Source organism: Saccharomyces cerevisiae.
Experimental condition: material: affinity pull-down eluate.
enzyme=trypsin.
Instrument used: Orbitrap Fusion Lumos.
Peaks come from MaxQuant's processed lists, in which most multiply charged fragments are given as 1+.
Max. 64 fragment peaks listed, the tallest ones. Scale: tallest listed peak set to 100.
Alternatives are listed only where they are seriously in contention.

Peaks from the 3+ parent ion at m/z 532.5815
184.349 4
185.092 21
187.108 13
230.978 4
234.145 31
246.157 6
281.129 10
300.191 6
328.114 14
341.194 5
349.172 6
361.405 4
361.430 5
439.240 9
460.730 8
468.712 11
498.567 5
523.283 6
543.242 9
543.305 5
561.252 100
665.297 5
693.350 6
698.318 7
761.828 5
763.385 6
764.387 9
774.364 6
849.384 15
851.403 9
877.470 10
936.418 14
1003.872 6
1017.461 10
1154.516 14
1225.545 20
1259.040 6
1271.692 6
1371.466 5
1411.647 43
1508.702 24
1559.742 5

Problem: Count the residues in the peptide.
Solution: A total of 15 residues.

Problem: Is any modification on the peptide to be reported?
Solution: Nope.

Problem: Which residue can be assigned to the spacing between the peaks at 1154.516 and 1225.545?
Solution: gap=71.029; residue=alanine (A); residue mass=71.037

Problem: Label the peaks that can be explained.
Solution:
234.15: y2
349.17: y3
561.25: y5
281.13: y5 2+
774.36: y7
1154.52: y10
1225.55: y11
1411.65: y13
1508.70: y14
185.09: b2
936.42: b9
468.71: b9 2+
543.24: y5-H2O
187.11: int(SV)
328.11: int(PDD)

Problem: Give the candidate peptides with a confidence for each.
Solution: SPSVAHNENVPDDSK
Certainty: 0.99
Competing matches: -

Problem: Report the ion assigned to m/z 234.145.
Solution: That's y2 at m/z 234.145, in other words the last 2 residues (SK), charge 1+.

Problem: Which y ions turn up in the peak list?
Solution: y2, y3, y5, y7, y10, y11, y13 and y14.

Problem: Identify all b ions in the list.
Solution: b2 and b9.